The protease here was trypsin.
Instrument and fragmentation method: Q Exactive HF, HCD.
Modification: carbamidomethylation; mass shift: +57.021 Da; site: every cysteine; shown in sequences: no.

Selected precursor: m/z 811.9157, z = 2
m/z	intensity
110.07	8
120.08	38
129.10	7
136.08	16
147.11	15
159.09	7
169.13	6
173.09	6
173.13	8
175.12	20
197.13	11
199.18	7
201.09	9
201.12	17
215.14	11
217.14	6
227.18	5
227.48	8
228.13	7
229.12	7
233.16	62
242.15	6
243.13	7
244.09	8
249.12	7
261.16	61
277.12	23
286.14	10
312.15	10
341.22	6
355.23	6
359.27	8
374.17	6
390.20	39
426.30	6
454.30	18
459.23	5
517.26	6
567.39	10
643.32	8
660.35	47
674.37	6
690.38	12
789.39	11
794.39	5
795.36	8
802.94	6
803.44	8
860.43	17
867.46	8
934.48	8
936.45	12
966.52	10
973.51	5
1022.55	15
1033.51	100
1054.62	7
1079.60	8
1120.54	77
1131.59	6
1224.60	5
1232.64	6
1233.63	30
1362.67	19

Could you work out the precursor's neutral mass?
Take the m/z, subtract 1.00728, multiply what remains by 2, and you get 1621.817 Da.

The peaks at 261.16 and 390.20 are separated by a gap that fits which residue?
Gap of 129.04 observed, consistent with residue mass 129.04 for glutamate (E).

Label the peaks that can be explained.
y1 +R	175.12
y5	660.35
y6 +E	789.39
y7 +F	936.45
y8 +P	1033.51
y8^2	517.26
y9 +S	1120.54
y10 +I	1233.63
y11 +E	1362.67
b2 +LF	261.16
b3 +E	390.20
y5-17	643.32
a2	233.16
int(IS-28)	173.13
int(IS)	201.12
int(EI-28)	215.14
int(EI)	243.13
int(FE-28)	249.12
int(FE)	277.12
int(PFE)	374.17
immonium F	120.08
immonium W	159.09

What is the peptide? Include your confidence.
LFEISPFEPWTTR
Posterior probability: 99%

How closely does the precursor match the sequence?
Taking 811.9143 as the calculated m/z, the error equals +1.7 ppm.

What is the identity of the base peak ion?
The ion y8 accounts for m/z 1033.51: the last 8 residues (PFEPWTTR), charge 1+.